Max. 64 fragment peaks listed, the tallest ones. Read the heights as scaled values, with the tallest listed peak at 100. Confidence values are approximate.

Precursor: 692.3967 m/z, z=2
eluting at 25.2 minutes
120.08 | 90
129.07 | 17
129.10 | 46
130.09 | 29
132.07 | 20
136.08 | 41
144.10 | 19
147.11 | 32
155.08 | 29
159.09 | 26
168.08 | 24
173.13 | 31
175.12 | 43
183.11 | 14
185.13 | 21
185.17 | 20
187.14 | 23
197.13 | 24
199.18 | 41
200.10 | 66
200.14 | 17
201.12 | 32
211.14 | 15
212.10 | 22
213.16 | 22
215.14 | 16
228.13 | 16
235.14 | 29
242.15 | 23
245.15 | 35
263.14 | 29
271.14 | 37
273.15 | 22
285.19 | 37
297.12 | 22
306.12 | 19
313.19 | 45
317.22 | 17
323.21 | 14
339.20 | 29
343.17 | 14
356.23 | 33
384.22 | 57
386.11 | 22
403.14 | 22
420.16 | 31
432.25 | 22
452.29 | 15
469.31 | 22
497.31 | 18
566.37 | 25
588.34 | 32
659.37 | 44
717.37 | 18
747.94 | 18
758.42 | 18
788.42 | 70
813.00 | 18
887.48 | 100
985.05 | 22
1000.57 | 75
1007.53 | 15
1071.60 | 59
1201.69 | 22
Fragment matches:
147.11 → y1+ +K
317.22 → y3+ +AV
432.25 → y4+ +D
588.34 → y6+ +GV
659.37 → y7+ +A
788.42 → y8+ +E
887.48 → y9+ +V
1000.57 → y10+ +L
1071.60 → y11+ +A
129.07 → b2+ +AG
200.10 → b3+ +A
313.19 → b4+ +L
384.22 → b5+ +A
497.31 → b6+ +L
129.10 → y1-H2O+
130.09 → y1-NH3+
285.19 → a4+
356.23 → a5+
469.31 → a6+
228.13 → int AGV
242.15 → int GAL
Proposed sequence: AGALALVEAGVDAVK
How sure: 0.99
Mods: none
Elemental formula: C61H106N16O20
Matched intensity: 44%
Bonds covered: 11 of 14
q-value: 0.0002
Neutral mass: 1382.779 Da
Residues whose order the peaks leave open: A1-G2, G10-V11, A13-V14

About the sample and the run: Digestion was done with trypsin. Spectra were acquired by HCD fragmentation; the instrument was Q Exactive HF.